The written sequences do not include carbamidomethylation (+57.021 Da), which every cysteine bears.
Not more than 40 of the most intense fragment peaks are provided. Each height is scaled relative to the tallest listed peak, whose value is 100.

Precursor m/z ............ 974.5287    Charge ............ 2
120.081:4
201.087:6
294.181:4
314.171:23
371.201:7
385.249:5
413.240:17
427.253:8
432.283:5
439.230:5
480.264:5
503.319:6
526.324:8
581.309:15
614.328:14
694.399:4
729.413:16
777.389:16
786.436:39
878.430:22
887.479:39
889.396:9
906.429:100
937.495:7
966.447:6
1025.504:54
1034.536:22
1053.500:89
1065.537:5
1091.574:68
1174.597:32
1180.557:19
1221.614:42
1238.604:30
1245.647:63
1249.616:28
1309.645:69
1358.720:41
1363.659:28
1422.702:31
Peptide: AELVLLAM(ox)GFTGPEATLAK (confidence 0.99)
Mods: oxidation on M8 | Cleavages seen: 12 of 18 | Order not shown by the fragments: A1-E2, G9-F10, P13-E14, T16-K19
Peak labels:
| m/z | ion |
|---|---|
| 432.283 | y4+ |
| 503.319 | y5+ |
| 729.413 | y7+ |
| 786.436 | y8+ |
| 887.479 | y9+ |
| 1091.574 | y11+ |
| 1238.604 | y12+ |
| 1309.645 | y13+ |
| 201.087 | b2+ |
| 314.171 | b3+ |
| 413.240 | b4+ |
| 526.324 | b5+ |
| 1245.647 | y13-CH4SO+ |
| 120.081 | Imm-F |

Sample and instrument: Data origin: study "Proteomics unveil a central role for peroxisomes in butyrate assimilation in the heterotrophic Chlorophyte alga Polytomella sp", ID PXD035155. The sample originates from Polytomella sp. SAG 198.80. Sample details: strain: SAG 198.80; material: cells; medium: HBP medium with butyrate (1 gC/L); time: exponential growth phase. Protein cleavage by trypsin. Mass spectrometer: Q Exactive HF.